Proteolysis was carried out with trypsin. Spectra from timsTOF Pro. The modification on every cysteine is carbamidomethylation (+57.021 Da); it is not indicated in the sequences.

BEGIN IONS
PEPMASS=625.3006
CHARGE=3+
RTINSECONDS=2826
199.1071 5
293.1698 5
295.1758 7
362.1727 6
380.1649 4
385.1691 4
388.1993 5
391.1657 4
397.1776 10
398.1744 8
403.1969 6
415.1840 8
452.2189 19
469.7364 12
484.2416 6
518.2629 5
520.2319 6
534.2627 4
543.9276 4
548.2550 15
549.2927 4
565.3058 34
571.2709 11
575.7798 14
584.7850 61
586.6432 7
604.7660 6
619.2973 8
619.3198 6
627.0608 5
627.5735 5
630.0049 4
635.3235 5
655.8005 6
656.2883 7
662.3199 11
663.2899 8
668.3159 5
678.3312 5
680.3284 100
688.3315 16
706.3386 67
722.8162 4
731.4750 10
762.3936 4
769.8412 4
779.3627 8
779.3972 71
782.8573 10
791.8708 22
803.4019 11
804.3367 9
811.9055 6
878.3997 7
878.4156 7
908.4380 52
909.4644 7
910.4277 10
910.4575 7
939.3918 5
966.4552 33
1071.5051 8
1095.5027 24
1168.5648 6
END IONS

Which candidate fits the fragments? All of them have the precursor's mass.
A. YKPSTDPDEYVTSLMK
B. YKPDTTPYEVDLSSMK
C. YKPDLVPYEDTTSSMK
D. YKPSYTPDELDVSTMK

B, which is YKPDTTPYEVDLSSMK.

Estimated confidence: confident
Assigned peaks: 452.22 [y4] | 565.31 [y5] | 680.33 [y6] | 779.40 [y7] | 908.44 [y8] | 1071.51 [y9] | 1168.56 [y10] | 584.79 [y10(2+)] | 791.87 [y14(2+)] | 706.34 [b6] | 803.40 [b7] | 966.46 [b8] | 1095.50 [b9] | 548.26 [b9(2+)] | 662.32 [y6-H2O] | 663.29 [y6-NH3] | 575.78 [y10-H2O(2+)] | 782.86 [y14-H2O(2+)] | 688.33 [b6-H2O] | 619.30 [precursor-H2O(3+)] | 199.11 [internal TP] | 362.17 [internal TPY] | 415.18 [internal PDTT]